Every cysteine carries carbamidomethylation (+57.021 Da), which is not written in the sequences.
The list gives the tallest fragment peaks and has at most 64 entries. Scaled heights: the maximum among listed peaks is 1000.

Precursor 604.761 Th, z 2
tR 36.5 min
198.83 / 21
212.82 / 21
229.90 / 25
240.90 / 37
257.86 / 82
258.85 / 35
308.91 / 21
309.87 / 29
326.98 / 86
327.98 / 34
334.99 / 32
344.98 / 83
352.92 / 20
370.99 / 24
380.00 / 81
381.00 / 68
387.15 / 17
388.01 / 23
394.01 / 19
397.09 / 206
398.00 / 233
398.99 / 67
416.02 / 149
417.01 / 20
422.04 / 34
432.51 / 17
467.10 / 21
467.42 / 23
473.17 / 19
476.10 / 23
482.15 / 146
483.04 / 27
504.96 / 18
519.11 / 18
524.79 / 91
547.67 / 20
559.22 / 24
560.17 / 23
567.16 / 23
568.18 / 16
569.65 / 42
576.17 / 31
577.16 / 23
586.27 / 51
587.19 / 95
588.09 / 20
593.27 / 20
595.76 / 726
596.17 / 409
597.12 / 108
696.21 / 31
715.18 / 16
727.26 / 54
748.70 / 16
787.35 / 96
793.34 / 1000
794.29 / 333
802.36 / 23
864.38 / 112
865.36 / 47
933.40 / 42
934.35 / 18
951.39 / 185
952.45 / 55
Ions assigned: 334.99 -> y(2) | 482.15 -> y(3) | 696.21 -> y(5) | 793.34 -> y(6) | 397.09 -> y(6)++ | 864.38 -> y(7) | 951.39 -> y(8) | 524.79 -> y(9)++ | 257.86 -> b(2) | 344.98 -> b(3) | 416.02 -> b(4) | 727.26 -> b(7) | 933.40 -> y(8)-H2O | 326.98 -> b(3)-H2O | 398.00 -> b(4)-H2O | 595.76 -> p-H2O++ | 398.99 -> b(4)-H2O isotope | 417.01 -> b(4) isotope | 483.04 -> y(3) isotope | 794.29 -> y(6) isotope | 865.36 -> y(7) isotope | 952.45 -> y(8) isotope
Call: CPSAPVDFCR
Confidence: 0.99
Formula: C50H77N15O16S2
Share of listed intensity explained: 69%
Cleavages seen: 7 of 9
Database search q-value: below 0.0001
Observed mass: 1207.507 Da
Order taken from the database: V6-D7, C9-R10

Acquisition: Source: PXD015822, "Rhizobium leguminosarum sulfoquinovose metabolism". The sample was sourced from Rhizobium cf. leguminosarum. Conditions of this sample: material: whole cell lysate; treatment: sulfoquinovose. enzyme=trypsin. Acquisition: CID on LTQ Orbitrap Elite. Fragments were measured at unit resolution, so match them within 0.5 m/z.